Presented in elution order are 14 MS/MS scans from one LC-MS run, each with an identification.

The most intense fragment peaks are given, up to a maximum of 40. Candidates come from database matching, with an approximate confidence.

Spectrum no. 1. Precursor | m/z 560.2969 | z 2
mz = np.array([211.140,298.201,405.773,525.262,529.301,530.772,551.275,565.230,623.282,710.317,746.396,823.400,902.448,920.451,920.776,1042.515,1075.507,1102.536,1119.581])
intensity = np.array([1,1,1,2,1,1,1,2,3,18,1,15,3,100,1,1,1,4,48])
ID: AKPLSFDGER (0.90)
Annotation:
| m/z | ion |
|---|---|
| 623.28 | y5+ |
| 710.32 | y6+ |
| 823.40 | y7+ |
| 902.45 | y8-H2O+ |
| 920.45 | y8+ |
| 1119.58 | precursor+ |

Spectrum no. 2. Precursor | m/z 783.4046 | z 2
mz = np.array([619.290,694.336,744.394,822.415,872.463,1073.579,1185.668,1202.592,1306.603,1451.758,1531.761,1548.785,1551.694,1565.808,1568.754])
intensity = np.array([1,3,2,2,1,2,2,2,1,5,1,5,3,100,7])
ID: GGHELSLQNGNAGAIK (0.90)
Annotation:
| m/z | ion |
|---|---|
| 744.39 | y8+ |
| 822.42 | b8+ |
| 872.46 | y9+ |
| 1185.67 | y12+ |
| 1306.60 | b14+ |
| 1451.76 | y14+ |
| 1565.81 | precursor+ |

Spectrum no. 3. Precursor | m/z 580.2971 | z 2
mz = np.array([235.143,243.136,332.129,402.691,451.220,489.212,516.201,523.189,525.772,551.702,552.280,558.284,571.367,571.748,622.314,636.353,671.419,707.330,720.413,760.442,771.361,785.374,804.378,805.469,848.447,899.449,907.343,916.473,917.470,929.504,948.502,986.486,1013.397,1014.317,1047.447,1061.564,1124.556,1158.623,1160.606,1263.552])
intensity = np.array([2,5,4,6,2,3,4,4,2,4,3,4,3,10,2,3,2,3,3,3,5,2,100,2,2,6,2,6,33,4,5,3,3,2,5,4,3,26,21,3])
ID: LELPSSEDAAK (0.90)
Annotation:
| m/z | ion |
|---|---|
| 243.14 | b2+ |
| 402.69 | y8++ |
| 516.20 | int PSSED |
| 707.33 | y7+ |
| 804.38 | y8+ |
| 899.45 | y9-H2O+ |
| 917.47 | y9+ |

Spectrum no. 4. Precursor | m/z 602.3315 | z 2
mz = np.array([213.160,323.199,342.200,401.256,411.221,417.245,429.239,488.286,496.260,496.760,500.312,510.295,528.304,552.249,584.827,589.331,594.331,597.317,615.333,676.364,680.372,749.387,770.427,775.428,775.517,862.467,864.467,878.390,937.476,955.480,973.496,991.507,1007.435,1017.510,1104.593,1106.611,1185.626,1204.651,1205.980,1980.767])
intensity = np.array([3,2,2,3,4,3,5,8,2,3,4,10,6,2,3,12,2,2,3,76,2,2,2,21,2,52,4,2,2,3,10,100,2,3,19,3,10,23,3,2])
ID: VIESVSTAEIR (0.99)
Annotation:
| m/z | ion |
|---|---|
| 213.16 | b2+ |
| 342.20 | b3+ |
| 411.22 | b4-H2O+ |
| 417.25 | y3+ |
| 429.24 | b4+ |
| 488.29 | y4+ |
| 496.26 | y9++ |
| 500.31 | a5+ |
| 510.30 | b5-H2O+ |
| 528.30 | b5+ |
| 589.33 | y5+ |
| 597.32 | b6-H2O+ |
| 615.33 | b6+ |
| 676.36 | y6+ |
| 775.43 | y7+ |
| 862.47 | y8+ |
| 973.50 | y9-H2O+ |
| 991.51 | y9+ |
| 1104.59 | y10+ |

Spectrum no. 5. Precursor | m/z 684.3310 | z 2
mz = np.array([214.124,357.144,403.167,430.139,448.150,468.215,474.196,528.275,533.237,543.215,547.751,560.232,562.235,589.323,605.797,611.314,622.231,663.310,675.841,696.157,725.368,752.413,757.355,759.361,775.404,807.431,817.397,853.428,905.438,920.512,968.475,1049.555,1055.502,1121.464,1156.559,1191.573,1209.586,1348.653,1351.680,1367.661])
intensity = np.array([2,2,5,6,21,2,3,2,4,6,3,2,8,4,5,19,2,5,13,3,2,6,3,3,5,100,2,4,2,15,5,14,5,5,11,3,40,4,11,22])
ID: SAC(+57.02)ELPVTYEAK (0.90)
Annotation:
| m/z | ion |
|---|---|
| 403.17 | int C(+57.02)EL |
| 430.14 | b4-H2O+ |
| 448.15 | b4+ |
| 543.22 | b5-H2O+ |
| 611.31 | y5+ |
| 757.36 | b7+ |
| 807.43 | y7+ |
| 920.51 | y8+ |
| 1049.56 | y9+ |
| 1191.57 | y10-H2O+ |
| 1209.59 | y10+ |
| 1367.66 | precursor+ |

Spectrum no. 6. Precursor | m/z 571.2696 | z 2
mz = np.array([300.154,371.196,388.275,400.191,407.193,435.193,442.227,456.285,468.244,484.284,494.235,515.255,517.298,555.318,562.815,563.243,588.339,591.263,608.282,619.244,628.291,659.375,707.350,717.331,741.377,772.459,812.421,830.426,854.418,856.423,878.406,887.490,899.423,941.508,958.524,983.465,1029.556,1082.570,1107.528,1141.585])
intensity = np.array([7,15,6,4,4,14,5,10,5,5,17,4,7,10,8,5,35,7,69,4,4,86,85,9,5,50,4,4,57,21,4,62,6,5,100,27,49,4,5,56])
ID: ASEFVNFDGR (0.99)
Annotation:
| m/z | ion |
|---|---|
| 407.19 | a4+ |
| 435.19 | b4+ |
| 494.24 | y4+ |
| 591.26 | y5-NH3+ |
| 608.28 | y5+ |
| 707.35 | y6+ |
| 854.42 | y7+ |
| 983.47 | y8+ |
Likely co-fragmented peptide: LAADLAAEGIAK (2+, m/z 571.83): b4+ 371.20, y5+ 517.30, b6+ 555.32, y6+ 588.34, y7+ 659.38, y8+ 772.46, b9+ 812.42, y9+ 887.49, y10+ 958.52, y11+ 1029.56

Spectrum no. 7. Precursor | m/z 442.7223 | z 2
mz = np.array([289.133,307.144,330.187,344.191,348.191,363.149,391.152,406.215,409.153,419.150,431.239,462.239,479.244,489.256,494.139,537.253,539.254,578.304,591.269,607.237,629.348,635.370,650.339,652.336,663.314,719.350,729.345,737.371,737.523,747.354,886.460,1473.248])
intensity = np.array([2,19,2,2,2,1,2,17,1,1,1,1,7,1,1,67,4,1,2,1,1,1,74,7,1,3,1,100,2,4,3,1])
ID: FSIMVC(+57.02)K (0.99)
Annotation:
| m/z | ion |
|---|---|
| 289.13 | y2-H2O+ |
| 307.14 | y2+ |
| 330.19 | b3-H2O+ |
| 348.19 | b3+ |
| 406.22 | y3+ |
| 537.25 | y4+ |
| 578.30 | b5+ |
| 650.34 | y5+ |
| 719.35 | y6-H2O+ |
| 737.37 | y6+ |

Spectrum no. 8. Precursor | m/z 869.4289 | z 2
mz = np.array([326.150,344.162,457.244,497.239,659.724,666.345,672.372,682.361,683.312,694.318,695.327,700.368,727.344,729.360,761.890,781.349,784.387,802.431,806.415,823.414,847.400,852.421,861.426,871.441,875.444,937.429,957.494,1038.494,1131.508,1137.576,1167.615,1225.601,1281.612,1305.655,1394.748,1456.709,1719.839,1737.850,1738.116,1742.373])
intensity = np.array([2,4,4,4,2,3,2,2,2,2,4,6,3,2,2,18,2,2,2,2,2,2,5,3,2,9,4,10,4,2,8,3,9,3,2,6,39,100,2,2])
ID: QSQLGSVTGVSGADFER (0.99)
Annotation:
| m/z | ion |
|---|---|
| 326.15 | b3-H2O+ |
| 344.16 | b3+ |
| 457.24 | b4+ |
| 497.24 | b5-NH3+ |
| 672.37 | a7+ |
| 682.36 | b7-H2O+ |
| 694.32 | y6+ |
| 700.37 | b7+ |
| 761.89 | y15++ |
| 781.35 | y7+ |
| 784.39 | b8-NH3+ |
| 937.43 | y9+ |
| 957.49 | b10+ |
| 1038.49 | y10+ |
| 1137.58 | y11+ |
| 1281.61 | y13+ |
| 1737.85 | precursor+ |

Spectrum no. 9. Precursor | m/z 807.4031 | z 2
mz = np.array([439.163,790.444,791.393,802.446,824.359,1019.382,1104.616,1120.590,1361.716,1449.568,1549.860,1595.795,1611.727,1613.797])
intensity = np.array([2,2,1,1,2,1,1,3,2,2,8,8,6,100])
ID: DHADANTVIM(+15.99)LVGNK (0.90)
Annotation:
| m/z | ion |
|---|---|
| 439.16 | b4+ |
| 790.44 | y7+ |
| 824.36 | b8+ |
| 1104.62 | y10+ |
| 1361.72 | y13+ |
| 1613.80 | precursor+ |

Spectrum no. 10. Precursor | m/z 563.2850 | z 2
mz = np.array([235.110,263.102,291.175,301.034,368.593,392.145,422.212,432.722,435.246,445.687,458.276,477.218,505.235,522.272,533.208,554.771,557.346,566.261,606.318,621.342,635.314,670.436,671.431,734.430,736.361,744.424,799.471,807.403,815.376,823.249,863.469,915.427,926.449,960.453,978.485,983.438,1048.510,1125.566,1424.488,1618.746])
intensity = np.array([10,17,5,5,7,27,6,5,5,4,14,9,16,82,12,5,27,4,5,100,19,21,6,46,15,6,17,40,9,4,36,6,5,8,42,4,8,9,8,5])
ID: FDELVSLM(+15.99)R (0.99)
Annotation:
| m/z | ion |
|---|---|
| 235.11 | a2+ |
| 263.10 | b2+ |
| 392.15 | b3+ |
| 435.25 | y3+ |
| 458.28 | y4-CH4SO+ |
| 505.24 | b4+ |
| 522.27 | y4+ |
| 554.77 | precursor-NH3++ |
| 557.35 | y5-CH4SO+ |
| 621.34 | y5+ |
| 734.43 | y6+ |
| 799.47 | y7-CH4SO+ |
| 863.47 | y7+ |
| 978.49 | y8+ |
| 1125.57 | precursor+ |

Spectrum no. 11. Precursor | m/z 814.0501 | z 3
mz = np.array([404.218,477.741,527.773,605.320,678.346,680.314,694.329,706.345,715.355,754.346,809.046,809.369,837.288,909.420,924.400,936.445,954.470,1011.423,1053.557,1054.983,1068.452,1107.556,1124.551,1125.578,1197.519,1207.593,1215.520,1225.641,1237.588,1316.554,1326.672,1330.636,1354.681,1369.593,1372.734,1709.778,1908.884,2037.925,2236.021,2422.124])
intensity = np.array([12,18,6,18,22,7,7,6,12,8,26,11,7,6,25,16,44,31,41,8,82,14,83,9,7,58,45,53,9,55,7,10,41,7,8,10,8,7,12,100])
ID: NSTSHQVTVVATFGSDEFEAEGK (0.90)
Annotation:
| m/z | ion |
|---|---|
| 404.22 | y4+ |
| 477.74 | b9++ |
| 678.35 | b13-NH3++ |
| 680.31 | y6+ |
| 706.35 | b14-H2O++ |
| 715.36 | b14++ |
| 754.35 | b7+ |
| 809.37 | y7+ |
| 924.40 | y8+ |
| 936.45 | b9-H2O+ |
| 954.47 | b9+ |
| 1011.42 | y9+ |
| 1068.45 | y10+ |
| 1107.56 | b11-NH3+ |
| 1124.55 | b11+ |
| 1197.52 | y11-H2O+ |
| 1207.59 | b12-H2O+ |
| 1215.52 | y11+ |
| 1225.64 | b12+ |
| 1316.55 | y12+ |
| 1354.68 | b13-H2O+ |
| 1369.59 | y13-H2O+ |

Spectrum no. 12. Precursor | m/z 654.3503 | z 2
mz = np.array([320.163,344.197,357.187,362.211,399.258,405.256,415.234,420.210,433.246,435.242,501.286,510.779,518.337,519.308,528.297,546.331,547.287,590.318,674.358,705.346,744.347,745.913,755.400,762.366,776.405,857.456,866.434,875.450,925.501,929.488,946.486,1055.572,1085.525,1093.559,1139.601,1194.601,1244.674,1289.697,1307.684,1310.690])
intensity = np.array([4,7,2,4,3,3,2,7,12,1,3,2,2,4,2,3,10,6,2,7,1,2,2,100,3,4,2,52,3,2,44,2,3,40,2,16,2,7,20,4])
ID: ITFALGDAVSGEK (0.99)
Annotation:
| m/z | ion |
|---|---|
| 320.16 | int TFA |
| 344.20 | b3-H2O+ |
| 362.21 | b3+ |
| 415.23 | b4-H2O+ |
| 420.21 | y4+ |
| 433.25 | b4+ |
| 518.34 | a5+ |
| 546.33 | b5+ |
| 547.29 | y11++ |
| 590.32 | y6+ |
| 705.35 | y7+ |
| 744.35 | y8-H2O+ |
| 762.37 | y8+ |
| 875.45 | y9+ |
| 946.49 | y10+ |
| 1093.56 | y11+ |
| 1194.60 | y12+ |
| 1307.68 | precursor+ |

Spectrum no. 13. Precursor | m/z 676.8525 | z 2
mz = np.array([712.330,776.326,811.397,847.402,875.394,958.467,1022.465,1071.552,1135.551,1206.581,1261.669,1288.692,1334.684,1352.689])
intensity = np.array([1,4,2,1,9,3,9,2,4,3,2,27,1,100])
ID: (+42.01)-M(+15.99)DRDSLVFLAK (0.99)
Annotation:
| m/z | ion |
|---|---|
| 712.33 | b6-CH4SO+ |
| 776.33 | b6+ |
| 811.40 | b7-CH4SO+ |
| 847.40 | a7+ |
| 875.39 | b7+ |
| 958.47 | b8-CH4SO+ |
| 1022.47 | b8+ |
| 1071.55 | b9-CH4SO+ |
| 1135.55 | b9+ |
| 1206.58 | b10+ |
| 1352.69 | precursor+ |

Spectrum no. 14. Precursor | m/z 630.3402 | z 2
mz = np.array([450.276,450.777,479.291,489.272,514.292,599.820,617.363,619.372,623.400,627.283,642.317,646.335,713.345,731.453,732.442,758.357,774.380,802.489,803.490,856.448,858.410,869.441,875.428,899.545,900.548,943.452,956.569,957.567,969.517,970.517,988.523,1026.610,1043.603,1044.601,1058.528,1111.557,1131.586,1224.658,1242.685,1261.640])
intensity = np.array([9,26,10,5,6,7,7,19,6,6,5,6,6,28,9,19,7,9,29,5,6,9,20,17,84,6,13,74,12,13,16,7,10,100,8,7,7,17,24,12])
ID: DTSGPALNILMK (0.90)
Annotation:
| m/z | ion |
|---|---|
| 450.28 | y8++ |
| 642.32 | b7+ |
| 731.45 | y6+ |
| 802.49 | y7+ |
| 869.44 | b9+ |
| 899.55 | y8+ |
| 956.57 | y9+ |
| 1043.60 | y10+ |

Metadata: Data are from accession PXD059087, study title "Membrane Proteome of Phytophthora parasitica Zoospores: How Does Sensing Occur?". The sample was obtained from Phytophthora nicotianae. Experimental condition: material: zoospore flagella membrane fraction; time: zoospore stage; medium: V8 liquid medium, then 2% water agar for 7 days, zoospores released in water; extract: membrane-enriched (Mem-PER), SDS-PAGE gel band in-gel tryptic digest. Protease for the digest: trypsin. Instrument of acquisition: timsTOF Pro.